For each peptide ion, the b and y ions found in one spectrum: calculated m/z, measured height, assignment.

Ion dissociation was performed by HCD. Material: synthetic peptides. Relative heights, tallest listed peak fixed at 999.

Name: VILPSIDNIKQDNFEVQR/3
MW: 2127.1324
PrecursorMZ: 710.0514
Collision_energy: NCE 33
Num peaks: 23
175.119 121 y1
213.160 999 b2
303.178 86 y2
326.244 68 b3
402.246 139 y3
531.289 101 y4
582.294 90 y9^2
638.836 31 y10^2
678.357 97 y5
695.857 81 y11^2
753.371 164 y12^2
792.400 226 y6
809.913 126 y13^2
853.429 279 y14^2
901.955 813 y15^2
907.427 236 y7
958.497 205 y16^2
1035.485 372 y8
1163.580 428 y9
1276.664 70 y10
1390.707 82 y11
1505.734 74 y12
1705.850 20 y14

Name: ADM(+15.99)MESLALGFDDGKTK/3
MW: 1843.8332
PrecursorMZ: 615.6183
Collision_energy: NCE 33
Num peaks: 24
147.113 293 y1
187.071 158 b2
248.160 49 y2
274.656 23 y5^2
332.169 29 y6^2
405.703 140 y7^2
433.277 232 y4
434.214 184 y8^2
490.756 95 y9^2
526.275 38 y10^2
548.304 240 y5
582.817 35 y11^2
663.331 348 y6
681.222 38 b6
690.854 40 y13^2
756.374 32 y14^2
794.306 112 b7
810.399 234 y7
829.892 37 y15^2
867.421 999 y8
980.505 312 y9
1051.542 178 y10
1164.626 39 y11
1251.658 38 y12

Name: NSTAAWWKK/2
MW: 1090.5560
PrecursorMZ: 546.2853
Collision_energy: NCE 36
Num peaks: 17
147.113 570 y1
202.082 698 b2
275.208 745 y2
303.130 67 b3
324.187 21 y4^2
359.705 99 y5^2
374.167 68 b4
395.224 96 y6^2
445.204 73 b5
445.748 108 y7^2
461.287 795 y3
489.264 131 y8^2
647.366 640 y4
718.404 863 y5
789.441 999 y6
890.488 875 y7
977.520 285 y8

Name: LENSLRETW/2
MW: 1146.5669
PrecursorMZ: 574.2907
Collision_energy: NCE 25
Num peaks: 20
205.097 225 y1
243.134 495 b2
306.145 75 y2
357.177 65 b3
396.206 5 y6^2
421.722 15 b7^2
435.187 10 y3
444.209 51 b4
453.227 53 y7^2
472.246 60 b8^2
517.749 26 y8^2
557.293 19 b5
591.289 131 y4
704.373 128 y5
713.394 46 b6
791.405 213 y6
842.437 88 b7
905.448 999 y7
943.484 271 b8
1034.490 198 y8

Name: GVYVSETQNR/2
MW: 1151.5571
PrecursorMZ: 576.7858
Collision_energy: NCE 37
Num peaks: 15
157.097 98 b2
175.119 102 y1
289.162 49 y2
320.160 321 b3
367.675 1 y6^2
417.220 60 y3
419.229 10 b4
498.741 1 y8^2
506.261 2 b5
518.268 250 y4
647.311 144 y5
734.343 999 y6
833.411 341 y7
978.453 10 b9
996.474 151 y8

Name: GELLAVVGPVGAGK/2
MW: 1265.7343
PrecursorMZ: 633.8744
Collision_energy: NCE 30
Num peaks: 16
147.113 108 y1
187.071 249 b2
204.134 76 y2
275.171 48 y3
300.155 717 b3
332.193 191 y4
413.239 111 b4
484.277 199 b5
528.314 246 y6
583.345 191 b6
585.336 999 y7
682.413 56 b7
684.404 828 y8
783.472 564 y9
854.509 708 y10
967.594 153 y11

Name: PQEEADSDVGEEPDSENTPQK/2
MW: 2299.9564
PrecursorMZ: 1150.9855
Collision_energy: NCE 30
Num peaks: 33
147.113 41 y1
226.119 999 b2
275.171 54 y2
355.161 573 b3
372.224 996 y3
473.272 198 y4
484.204 468 b4
555.241 275 b5
587.315 211 y5
670.268 493 b6
716.357 80 y6
757.300 93 b7
803.389 365 y7
872.327 446 b8
918.416 46 y8
971.395 205 b9
1015.469 832 y9
1028.417 34 b10
1038.430 10 y19^2
1102.459 12 y20^2
1144.512 269 y10
1157.459 104 b11
1273.554 99 y11
1286.502 174 b12
1330.576 632 y12
1429.644 216 y13
1498.582 34 b14
1544.671 95 y14
1631.703 152 y15
1746.730 87 y16
1817.767 45 y17
1929.747 25 b18
1946.810 17 y18